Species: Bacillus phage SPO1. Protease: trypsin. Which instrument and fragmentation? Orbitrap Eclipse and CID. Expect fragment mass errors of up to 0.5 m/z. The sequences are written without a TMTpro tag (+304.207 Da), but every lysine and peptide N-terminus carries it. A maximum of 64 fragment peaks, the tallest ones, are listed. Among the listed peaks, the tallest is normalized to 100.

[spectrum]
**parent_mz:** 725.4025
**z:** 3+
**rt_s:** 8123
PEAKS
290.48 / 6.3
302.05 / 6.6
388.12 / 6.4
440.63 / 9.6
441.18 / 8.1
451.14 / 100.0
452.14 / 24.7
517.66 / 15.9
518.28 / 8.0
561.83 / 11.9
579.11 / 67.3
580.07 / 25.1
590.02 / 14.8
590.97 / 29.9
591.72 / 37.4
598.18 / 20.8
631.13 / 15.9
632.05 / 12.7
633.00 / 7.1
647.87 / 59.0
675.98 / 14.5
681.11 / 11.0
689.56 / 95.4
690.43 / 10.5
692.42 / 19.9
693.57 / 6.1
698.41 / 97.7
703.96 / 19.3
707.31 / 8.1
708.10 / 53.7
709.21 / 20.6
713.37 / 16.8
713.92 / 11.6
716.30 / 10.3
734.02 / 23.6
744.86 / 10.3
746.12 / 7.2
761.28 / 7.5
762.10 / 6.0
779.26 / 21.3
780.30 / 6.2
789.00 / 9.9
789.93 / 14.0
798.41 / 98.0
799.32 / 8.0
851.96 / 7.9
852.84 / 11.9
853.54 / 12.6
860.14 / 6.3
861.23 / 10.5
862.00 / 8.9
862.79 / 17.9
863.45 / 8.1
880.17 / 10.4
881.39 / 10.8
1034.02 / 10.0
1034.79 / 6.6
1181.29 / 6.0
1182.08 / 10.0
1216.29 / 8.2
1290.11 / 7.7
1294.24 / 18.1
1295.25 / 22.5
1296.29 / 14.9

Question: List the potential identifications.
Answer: NVINSSDFLTAEQK
Est. probability: 0.99

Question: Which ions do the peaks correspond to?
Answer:
| m/z | ion |
|---|---|
| 440.63 | y5(2+) |
| 451.14 | y1 |
| 452.14 | y1+i |
| 517.66 | b7(2+) |
| 579.11 | y2 |
| 580.07 | y2+i |
| 591.72 | b8(2+) |
| 631.13 | b3 |
| 647.87 | b9(2+) |
| 698.41 | b10(2+) |
| 708.10 | y3 |
| 709.21 | y3+i |
| 734.02 | b11(2+) |
| 761.28 | y4-H2O |
| 779.26 | y4 |
| 780.30 | y4+i |
| 798.41 | b12(2+) |
| 880.17 | y5 |
| 1181.29 | b8 |